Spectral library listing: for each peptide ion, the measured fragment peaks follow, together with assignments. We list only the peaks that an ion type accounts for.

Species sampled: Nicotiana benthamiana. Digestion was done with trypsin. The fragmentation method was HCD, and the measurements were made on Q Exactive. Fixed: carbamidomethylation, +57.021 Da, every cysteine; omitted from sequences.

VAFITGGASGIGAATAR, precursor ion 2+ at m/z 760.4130
171.113 11 b(2)
318.181 30 b(3)
401.220 9 y(4)-NH3
546.303 13 y(6)
716.411 10 y(8)
803.438 33 y(9)
874.478 13 y(10)
931.502 13 y(11)
988.520 52 y(12)
1089.567 100 y(13)
Confidence: very high

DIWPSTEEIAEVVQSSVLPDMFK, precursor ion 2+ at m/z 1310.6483
159.091 59 immonium W
201.122 9 a(2)
229.118 8 b(2)
294.184 7 y(2)
415.191 11 b(3)
425.225 15 y(3)
544.227 27 int PSTEE
637.301 100 y(5)
657.313 19 int PSTEEI
750.387 30 y(6)
849.461 8 y(7)
936.488 15 y(8)
1023.515 27 y(9)
1071.488 10 b(9)
1151.571 14 y(10)
1152.573 17 y(10) M+1
1196.591 10 y(21)²⁺
1250.636 41 y(11)
1349.709 22 y(12)
1370.625 11 b(12)
1478.745 17 y(13)
1479.755 19 y(13) M+1
1549.794 40 y(14)
1662.874 9 y(15)
1663.886 15 y(15) M+1
2206.084 18 y(20)
Confidence: very high